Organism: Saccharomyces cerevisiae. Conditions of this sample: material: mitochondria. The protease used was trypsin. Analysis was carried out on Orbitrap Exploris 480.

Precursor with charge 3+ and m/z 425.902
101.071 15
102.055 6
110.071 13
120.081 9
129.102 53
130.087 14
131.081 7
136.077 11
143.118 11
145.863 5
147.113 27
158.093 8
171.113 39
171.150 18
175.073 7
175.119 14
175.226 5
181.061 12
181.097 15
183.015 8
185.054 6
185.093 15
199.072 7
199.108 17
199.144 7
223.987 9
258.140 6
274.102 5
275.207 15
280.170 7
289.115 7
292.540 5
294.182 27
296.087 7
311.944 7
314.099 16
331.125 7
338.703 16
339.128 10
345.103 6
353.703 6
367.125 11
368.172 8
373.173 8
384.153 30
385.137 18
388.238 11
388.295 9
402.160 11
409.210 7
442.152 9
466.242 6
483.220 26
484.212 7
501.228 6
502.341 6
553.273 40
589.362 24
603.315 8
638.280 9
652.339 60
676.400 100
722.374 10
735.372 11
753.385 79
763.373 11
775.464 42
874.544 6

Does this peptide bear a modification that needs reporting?
Negative.

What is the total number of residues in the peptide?
Its length is 12 residues.

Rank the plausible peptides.
QDSAVVSSNIKK [very strong, 99%]

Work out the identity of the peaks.
101.071	a1
129.102	y1-H2O
130.087	y1-NH3
147.113	y1
274.102	int. DSA
275.207	y2
289.115	int. SSN
314.099	b3-NH3
331.125	b3
338.703	y6 2+
373.173	int. DSAV
384.153	b4-H2O
385.137	b4-NH3
388.238	y7 2+
388.295	y3
402.160	b4
483.220	b5-H2O
484.212	b5-NH3
501.228	b5
502.341	y4
589.362	y5
676.400	y6
775.464	y7
874.544	y8

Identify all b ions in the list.
b3, b4 and b5.

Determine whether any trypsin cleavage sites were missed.
Cleavage was missed after K11, for a total of 1.

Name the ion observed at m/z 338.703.
You are looking at y6 2+ at m/z 338.703, which corresponds to the last 6 residues (SSNIKK), charge 2+.

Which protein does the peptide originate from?
Cytochrome b-c1 complex subunit 2, mitochondrial (QCR2, P07257), residues 292 to 303.